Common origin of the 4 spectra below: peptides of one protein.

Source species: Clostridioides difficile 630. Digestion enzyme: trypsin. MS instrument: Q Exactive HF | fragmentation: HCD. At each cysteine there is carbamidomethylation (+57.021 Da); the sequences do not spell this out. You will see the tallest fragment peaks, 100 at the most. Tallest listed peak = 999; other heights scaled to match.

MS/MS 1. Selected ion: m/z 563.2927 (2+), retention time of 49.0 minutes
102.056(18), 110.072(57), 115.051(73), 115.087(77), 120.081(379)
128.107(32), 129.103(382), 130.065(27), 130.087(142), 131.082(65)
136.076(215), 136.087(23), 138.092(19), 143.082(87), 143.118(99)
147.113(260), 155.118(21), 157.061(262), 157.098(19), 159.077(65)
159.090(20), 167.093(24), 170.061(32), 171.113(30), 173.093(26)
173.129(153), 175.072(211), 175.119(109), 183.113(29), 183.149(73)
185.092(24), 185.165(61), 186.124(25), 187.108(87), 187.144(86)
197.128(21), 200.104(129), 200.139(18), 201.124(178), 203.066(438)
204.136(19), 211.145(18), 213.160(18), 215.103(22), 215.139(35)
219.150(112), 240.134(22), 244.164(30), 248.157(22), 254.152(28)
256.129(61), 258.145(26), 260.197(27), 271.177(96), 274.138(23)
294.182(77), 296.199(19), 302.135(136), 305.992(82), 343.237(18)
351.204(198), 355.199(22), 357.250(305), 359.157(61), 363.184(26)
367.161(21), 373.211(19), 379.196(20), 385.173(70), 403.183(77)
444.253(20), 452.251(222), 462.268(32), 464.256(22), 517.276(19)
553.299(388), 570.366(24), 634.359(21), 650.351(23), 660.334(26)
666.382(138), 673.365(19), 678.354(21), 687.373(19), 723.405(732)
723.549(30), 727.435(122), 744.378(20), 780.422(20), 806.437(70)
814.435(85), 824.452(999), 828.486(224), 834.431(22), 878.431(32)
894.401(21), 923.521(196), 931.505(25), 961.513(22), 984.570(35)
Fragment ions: 147.11: y1 +K, 294.18: y2 +F, 351.20: y3 +G, 452.25: y4 +T, 553.30: y5 +T, 666.38: y6 +I, 723.41: y7 +G, 824.45: y8 +T, 923.52: y9 +V, 462.27: y9^2, 203.07: b2 +SD, 302.14: b3 +V, 403.18: b4 +T, 129.10: y1-H2O, 130.09: y1-NH3, 806.44: y8-H2O, 385.17: b4-H2O, 175.07: a2, 274.14: a3, 131.08: internal-TG-CO, 143.12: internal-GI-CO, 159.08: internal-TG, 171.11: internal-GI, 173.13: internal-VT-CO, 183.11: internal-VT-H2O, 187.11: internal-DV-CO, 187.14: internal-IT-CO, 197.13: internal-IT-H2O, 201.12: internal-VT, 215.10: internal-DV, 215.14: internal-IT, 240.13: internal-VTG-H2O, 258.15: internal-VTG, 373.21: internal-TGIT, 120.08: immonium F
Shortlist:
- SDVTGITTGFK - near certain, 99%

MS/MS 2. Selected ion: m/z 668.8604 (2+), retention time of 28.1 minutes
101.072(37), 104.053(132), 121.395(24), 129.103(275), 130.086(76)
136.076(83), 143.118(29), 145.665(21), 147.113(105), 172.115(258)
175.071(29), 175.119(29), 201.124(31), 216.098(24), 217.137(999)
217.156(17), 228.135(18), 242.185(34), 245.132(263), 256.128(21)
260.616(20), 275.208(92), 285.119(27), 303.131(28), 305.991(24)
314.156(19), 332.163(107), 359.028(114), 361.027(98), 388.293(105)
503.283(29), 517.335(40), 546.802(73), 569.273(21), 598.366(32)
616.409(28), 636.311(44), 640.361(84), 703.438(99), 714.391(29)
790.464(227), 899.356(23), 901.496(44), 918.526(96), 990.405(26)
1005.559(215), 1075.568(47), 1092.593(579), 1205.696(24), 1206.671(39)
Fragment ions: 147.11: y1 +K, 275.21: y2 +K, 388.29: y3 +L, 517.34: y4 +E, 616.41: y5 +V, 703.44: y6 +S, 790.46: y7 +S, 918.53: y8 +Q, 1005.56: y9 +S, 503.28: y9^2, 1092.59: y10 +S, 546.80: y10^2, 245.13: b2 +ML, 332.16: b3 +S, 129.10: y1-H2O, 130.09: y1-NH3, 901.50: y8-NH3, 1075.57: y10-NH3, 314.16: b3-H2O, 217.14: a2, 175.07: internal-SS, 201.12: internal-LS, 216.10: internal-SQ, 242.19: internal-LK, 285.12: internal-SSQ-H2O, 303.13: internal-SSQ, 101.07: immonium Q, 104.05: immonium M
Shortlist:
- MLSSQSSVELKK - near certain, 99%

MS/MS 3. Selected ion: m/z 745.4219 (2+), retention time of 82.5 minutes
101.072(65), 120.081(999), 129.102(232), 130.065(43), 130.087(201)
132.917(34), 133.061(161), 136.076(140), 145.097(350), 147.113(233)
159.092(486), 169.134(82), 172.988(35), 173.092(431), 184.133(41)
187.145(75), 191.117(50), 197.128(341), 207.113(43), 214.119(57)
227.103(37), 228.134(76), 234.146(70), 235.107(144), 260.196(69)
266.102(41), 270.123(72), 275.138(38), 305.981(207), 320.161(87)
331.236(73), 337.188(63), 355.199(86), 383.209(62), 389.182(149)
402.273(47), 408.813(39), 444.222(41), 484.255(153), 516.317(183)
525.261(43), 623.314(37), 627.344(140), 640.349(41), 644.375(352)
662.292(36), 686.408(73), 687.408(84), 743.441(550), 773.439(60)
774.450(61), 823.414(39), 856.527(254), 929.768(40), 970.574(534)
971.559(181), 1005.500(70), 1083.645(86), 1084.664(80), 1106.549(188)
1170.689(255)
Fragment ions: 147.11: y1 +K, 260.20: y2 +L, 331.24: y3 +A, 402.27: y4 +A, 516.32: y5 +N, 644.38: y6 +Q, 743.44: y7 +V, 856.53: y8 +L, 970.57: y9 +N, 1083.65: y10 +L, 1170.69: y11 +S, 173.09: b2 +TA, 320.16: b3 +F, 129.10: y1-H2O, 130.09: y1-NH3, 627.34: y6-NH3, 389.18: b4-H2O, 145.10: a2, 207.11: internal-FS-CO, 228.13: internal-LN, 235.11: internal-FS, 101.07: immonium Q, 120.08: immonium F
Shortlist:
- TAFSLNLVQNAALK - near certain, 99%

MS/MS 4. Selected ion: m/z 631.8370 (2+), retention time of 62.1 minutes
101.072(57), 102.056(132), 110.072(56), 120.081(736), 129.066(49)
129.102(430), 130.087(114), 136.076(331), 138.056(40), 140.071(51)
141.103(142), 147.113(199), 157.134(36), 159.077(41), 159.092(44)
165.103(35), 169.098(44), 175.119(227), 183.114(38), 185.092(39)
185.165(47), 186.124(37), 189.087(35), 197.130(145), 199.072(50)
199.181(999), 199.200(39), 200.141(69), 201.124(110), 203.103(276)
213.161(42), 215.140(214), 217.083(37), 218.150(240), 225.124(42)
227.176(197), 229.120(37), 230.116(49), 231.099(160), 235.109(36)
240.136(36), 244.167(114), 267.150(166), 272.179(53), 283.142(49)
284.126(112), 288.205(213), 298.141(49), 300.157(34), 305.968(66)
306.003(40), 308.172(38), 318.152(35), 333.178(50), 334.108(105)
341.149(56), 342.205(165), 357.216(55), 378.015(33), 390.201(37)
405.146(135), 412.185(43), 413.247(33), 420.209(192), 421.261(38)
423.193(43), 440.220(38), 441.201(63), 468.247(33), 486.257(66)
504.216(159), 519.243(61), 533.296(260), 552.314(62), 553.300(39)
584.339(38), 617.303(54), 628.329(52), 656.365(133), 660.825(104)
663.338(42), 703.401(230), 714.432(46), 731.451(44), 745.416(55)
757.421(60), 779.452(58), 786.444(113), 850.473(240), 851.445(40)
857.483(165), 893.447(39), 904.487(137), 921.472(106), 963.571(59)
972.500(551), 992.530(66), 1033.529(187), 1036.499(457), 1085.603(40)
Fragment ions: 147.11: y1 +K, 218.15: y2 +A, 333.18: y3 +D, 420.21: y4 +S, 533.30: y5 +L, 703.40: y7 +AV, 921.47: y9 +AM(ox), 1036.50: y10 +D, 227.18: b2 +II, 342.21: b3 +D, 413.25: b4 +A, 129.10: y1-H2O, 130.09: y1-NH3, 200.14: y2-H2O, 201.12: y2-NH3, 308.17: y6-NH3^2, 972.50: y10-CH4SO, 199.18: a2, 300.16: internal-IDA, 318.15: internal-M(ox)AV, 334.11: internal-DAM(ox), 405.15: internal-DAM(ox)A
Shortlist:
- IIDAM(ox)AVLSDAK - near certain, 99%

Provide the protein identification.
Replicative DNA helicase (dnaC, Q181Q8).

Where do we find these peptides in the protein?
SDVTGITTGFK (179-189), TAFSLNLVQNAALK (215-228), MLSSQSSVELKK (249-260), IIDAMAVLSDAK (274-285).

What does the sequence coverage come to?
The protein has 442 residues and they cover 49 of them (11%).